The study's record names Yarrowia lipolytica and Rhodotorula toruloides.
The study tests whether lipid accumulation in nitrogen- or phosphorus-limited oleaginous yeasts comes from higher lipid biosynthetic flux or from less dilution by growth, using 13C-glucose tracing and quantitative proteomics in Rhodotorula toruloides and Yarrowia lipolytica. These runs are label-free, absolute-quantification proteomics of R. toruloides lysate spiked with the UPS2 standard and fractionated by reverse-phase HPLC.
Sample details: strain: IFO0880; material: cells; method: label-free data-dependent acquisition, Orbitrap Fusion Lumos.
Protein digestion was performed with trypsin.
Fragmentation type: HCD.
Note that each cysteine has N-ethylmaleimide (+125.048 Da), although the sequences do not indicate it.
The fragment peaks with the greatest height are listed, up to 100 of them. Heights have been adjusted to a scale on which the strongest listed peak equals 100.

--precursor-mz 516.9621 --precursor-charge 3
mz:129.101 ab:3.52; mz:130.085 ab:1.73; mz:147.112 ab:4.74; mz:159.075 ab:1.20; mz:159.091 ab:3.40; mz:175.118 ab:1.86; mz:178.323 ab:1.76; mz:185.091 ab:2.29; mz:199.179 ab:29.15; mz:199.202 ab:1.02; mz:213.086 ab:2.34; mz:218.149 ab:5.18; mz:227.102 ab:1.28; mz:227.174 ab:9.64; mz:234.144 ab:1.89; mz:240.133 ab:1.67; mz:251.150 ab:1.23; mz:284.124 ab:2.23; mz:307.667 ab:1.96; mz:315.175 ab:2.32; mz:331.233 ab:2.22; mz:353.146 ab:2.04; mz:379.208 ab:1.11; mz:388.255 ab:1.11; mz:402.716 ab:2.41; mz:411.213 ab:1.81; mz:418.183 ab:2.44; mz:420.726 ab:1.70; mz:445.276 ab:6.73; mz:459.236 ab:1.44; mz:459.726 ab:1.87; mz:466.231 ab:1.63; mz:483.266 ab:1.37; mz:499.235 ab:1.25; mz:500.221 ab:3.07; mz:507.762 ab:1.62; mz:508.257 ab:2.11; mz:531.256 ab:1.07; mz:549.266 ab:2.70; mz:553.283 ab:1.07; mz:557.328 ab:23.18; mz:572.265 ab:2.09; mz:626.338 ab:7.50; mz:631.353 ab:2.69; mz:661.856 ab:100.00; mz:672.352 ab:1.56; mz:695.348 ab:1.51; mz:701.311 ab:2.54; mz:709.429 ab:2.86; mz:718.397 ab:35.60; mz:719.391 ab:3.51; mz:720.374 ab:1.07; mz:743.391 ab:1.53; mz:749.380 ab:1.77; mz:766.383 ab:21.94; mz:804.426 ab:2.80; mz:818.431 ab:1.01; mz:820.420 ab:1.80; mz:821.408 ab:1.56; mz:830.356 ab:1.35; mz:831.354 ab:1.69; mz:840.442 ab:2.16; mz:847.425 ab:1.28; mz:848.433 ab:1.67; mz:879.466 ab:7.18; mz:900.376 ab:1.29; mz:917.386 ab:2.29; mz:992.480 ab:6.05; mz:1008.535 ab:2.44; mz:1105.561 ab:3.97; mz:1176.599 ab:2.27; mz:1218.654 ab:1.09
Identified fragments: 129.10 y1-H2O, 130.09 y1-NH3, 147.11 y1, 159.08 int(AS), 185.09 int(DP-CO), 199.18 a2, 213.09 int(DP), 218.15 y2, 227.10 int(PE), 227.17 b2, 240.13 int(APA), 284.12 int(PAD), 315.18 int(ASR), 331.23 y3, 420.73 y8++, 549.27 int(PAPADP), 557.33 y5, 626.34 y12++, 661.86 y13++, 672.35 y6, 709.43 b7, 718.40 y14++, 743.39 y7, 840.44 y8, 1008.54 y10, 1218.65 b12
Best candidate: LLASRPAPADPEIAK
Confidence in the match: almost certain
Chemical formula: C69H117N19O21
Share of listed intensity explained: 68%
Backbone bonds with an ion: 11 of 14
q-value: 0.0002
Residues the ladder does not order: S4-R5, P6-A7, P11-E12
Apparently also in the isolation window: KGEQEEESWGGLAK, charge 3, m/z 516.58; its peaks: 388.26 y4, 445.28 y5, 572.27 b5, 631.35 y6, 701.31 b6, 847.43 y8, 917.39 b8